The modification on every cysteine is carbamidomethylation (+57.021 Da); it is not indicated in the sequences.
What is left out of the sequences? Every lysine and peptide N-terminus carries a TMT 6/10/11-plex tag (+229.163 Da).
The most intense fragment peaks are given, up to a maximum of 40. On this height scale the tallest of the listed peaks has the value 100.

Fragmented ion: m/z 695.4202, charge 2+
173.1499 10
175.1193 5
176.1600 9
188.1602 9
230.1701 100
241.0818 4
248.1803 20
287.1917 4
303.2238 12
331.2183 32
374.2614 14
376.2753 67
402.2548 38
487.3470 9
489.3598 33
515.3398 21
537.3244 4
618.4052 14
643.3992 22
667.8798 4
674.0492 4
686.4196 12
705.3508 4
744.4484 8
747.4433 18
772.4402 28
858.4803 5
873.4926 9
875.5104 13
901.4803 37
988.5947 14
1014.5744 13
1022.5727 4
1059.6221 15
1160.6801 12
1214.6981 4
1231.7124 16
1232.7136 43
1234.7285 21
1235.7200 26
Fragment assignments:
- 376.28: y1 +K
- 489.36: y2 +I
- 618.41: y3 +E
- 747.44: y4 +E
- 875.51: y5 +Q
- 988.59: y6 +L
- 1059.62: y7 +A
- 331.22: b1 +T
- 402.25: b2 +A
- 515.34: b3 +L
- 643.40: b4 +Q
- 772.44: b5 +E
- 901.48: b6 +E
- 1014.57: b7 +I
- 858.48: y5-17
- 303.22: a1
- 374.26: a2
- 487.35: a3
- 744.45: a5
- 873.49: a6
- 686.42: precursor-18^2
- 230.17: tag ion
Assignment: TALQEEIK
Confidence: near certain
Other candidates: none found
PTMs: only the fixed ones
Calculated monoisotopic mass: 1388.8281 Da
Precursor mass error: -1.6 ppm
Matched intensity: 72%
Stretches of unproven order: none

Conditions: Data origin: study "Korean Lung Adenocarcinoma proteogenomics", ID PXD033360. The origin of the sample is Homo sapiens. Sample conditions: material: lung tissue; clinical group: never-smoker lung adenocarcinoma without EGFR or ALK alteration; extract: tryptic peptides, high-pH reversed-phase fraction, global proteome; fraction: 9. Digestion protease: trypsin. Data were collected with HCD fragmentation on Q Exactive.